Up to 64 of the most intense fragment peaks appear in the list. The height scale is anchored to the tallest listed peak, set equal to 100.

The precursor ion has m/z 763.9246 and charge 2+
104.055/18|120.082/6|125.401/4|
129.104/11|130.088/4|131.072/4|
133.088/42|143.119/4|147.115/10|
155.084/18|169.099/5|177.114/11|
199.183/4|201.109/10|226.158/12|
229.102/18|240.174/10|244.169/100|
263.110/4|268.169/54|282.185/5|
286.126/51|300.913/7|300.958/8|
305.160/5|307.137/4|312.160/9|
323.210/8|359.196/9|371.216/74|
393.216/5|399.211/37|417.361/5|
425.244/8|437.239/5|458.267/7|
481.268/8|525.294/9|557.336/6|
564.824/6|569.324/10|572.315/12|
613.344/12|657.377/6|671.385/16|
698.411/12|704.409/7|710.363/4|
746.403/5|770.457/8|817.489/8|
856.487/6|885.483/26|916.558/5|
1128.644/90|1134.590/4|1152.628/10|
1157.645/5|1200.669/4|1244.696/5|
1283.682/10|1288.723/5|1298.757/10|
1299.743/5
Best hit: MPGLPDVLFVVDPK
Confidence: 99%
Mods: none | Chemical formula: C72H115N15O19S | Monoisotopic mass: 1525.8214 Da | Mass error: +8.6 ppm | Explained intensity: 71% | Cleavages seen: 12 of 13 | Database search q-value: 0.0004 | Order not fixed by the main ion series: P5-D6
Assignments: 104.055: imm(M) | 120.082: imm(F) | 129.104: y1-H2O | 130.088: y1-NH3 | 147.115: y1 | 155.084: int(PG) | 201.109: a2 | 226.158: y2-H2O | 229.102: b2 | 244.169: y2 | 268.169: int(PGL) | 286.126: b3 | 312.160: int(PDV) | 359.196: y3 | 371.216: a4 | 399.211: b4 | 425.244: int(LPDV) | 458.267: y4 | 557.336: y5 | 564.824: y10 2+ | 572.315: int(PDVLF) | 671.385: int(PDVLFV) | 698.411: y13 2+ | 704.409: y6 | 710.363: b7 | 817.489: y7 | 916.558: y8 | 1128.644: y10 | 1283.682: b12 | 1298.757: y12

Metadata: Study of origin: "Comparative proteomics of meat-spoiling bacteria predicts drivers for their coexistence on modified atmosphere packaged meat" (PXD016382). Experimental condition: material: bacterial cells; medium: meat simulation medium; time: exponential growth phase. The proteins had been digested by trypsin. Note that the data were acquired on Q Exactive HF-X with HCD fragmentation.